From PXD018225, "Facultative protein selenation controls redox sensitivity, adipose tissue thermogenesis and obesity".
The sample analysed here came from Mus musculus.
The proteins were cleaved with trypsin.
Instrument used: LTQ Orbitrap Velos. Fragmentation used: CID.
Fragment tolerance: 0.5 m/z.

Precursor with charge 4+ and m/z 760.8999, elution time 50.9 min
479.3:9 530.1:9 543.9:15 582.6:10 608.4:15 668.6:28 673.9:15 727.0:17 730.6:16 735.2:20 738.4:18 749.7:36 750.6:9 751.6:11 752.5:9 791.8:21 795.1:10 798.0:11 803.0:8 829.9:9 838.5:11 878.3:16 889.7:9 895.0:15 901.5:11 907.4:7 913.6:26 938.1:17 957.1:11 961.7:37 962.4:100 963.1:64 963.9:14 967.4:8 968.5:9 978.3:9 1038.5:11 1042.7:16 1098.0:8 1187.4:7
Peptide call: [TMT6plex]-EK[TMT6plex]LQEEMLQ[Deamidated]REEAESTLQSFR - good
Chemical formula: C124[13C]8H216N32[15N]2O45S
Theoretical neutral mass: 3039.5589 Da
Mass error: +3.8 ppm
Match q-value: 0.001
Protein match: Vimentin (Vim, P20152)
Position in protein: 187-207
Measured neutral mass: 3039.570 Da
Order not fixed by the main ion series: K2-Q4, L17-Q18, F20-R21
What each peak is:
mz,ion
668.6,b12 3+
913.6,y15 2+
735.2,b14 3+
727.0,y12 2+
1042.7,y17 2+
878.3,b18 3+
730.6,b8 2+
543.9,b5 2+
895.0,y20 3+
673.9,b7 2+
608.4,b6 2+
751.6,y6
838.5,y7
798.0,b16 3+
1038.5,y9
582.6,b10 3+
795.1,b9 2+
978.3,y16 2+
967.4,y8
907.4,b19 3+